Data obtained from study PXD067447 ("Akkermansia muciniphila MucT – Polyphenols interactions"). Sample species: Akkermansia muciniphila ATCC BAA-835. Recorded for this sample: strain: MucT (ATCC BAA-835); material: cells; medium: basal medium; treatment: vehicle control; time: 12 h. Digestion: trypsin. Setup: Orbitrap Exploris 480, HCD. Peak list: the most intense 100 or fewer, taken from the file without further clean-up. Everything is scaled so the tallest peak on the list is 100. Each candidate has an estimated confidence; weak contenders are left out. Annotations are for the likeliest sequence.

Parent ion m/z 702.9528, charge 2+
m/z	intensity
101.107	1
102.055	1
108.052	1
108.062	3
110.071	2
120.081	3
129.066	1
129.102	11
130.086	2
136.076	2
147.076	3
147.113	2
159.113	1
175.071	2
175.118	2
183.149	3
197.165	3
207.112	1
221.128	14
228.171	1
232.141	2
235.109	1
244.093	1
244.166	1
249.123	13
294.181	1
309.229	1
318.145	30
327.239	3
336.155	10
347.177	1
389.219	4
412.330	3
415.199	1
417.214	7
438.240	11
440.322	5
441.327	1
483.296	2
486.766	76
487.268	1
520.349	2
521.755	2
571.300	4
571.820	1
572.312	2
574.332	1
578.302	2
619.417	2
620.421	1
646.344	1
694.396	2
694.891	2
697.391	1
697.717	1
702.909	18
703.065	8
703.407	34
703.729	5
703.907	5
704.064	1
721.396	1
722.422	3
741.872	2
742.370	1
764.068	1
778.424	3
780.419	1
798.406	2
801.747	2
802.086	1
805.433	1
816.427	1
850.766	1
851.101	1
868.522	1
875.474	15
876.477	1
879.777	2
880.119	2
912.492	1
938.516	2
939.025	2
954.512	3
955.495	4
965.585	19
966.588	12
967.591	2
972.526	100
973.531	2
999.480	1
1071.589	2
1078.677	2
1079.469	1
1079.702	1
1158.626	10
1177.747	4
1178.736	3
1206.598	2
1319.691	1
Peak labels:
147.11 y1 +K
244.17 y2 +P
347.18 y3 +C
965.59 y9
483.30 y9^2
1078.68 y10 +I
1177.75 y11 +V
228.17 b2 +KV
327.24 b3 +V
440.32 b4 +I
129.10 y1-18
130.09 y1-17
309.23 b3-18
520.35 b5-17
101.11 a1
412.33 a4
441.33 b4+i
966.59 y9+i
967.59 y9+2i
Candidate: KVVIPPVLIVCPK
Estimated confidence: 90%
PTMs: none; Elemental formula: C68H121N15O14S; Calculated mass: 1403.8938 Da; Share of listed intensity explained: 14%; Protein match: Non-specific serine/threonine protein kinase (Amuc_1769, B2UMN1); Protein positions: 755-767; Neutral mass: 1403.891 Da
Looks chimeric with: TFSVPPGFQSALR (2+), giving y1 175.12, b2 249.12, b3 336.16, y5 574.33, y6 721.40, y7 778.42, y8 875.47, y9 972.53, y10 1071.59, y11 1158.63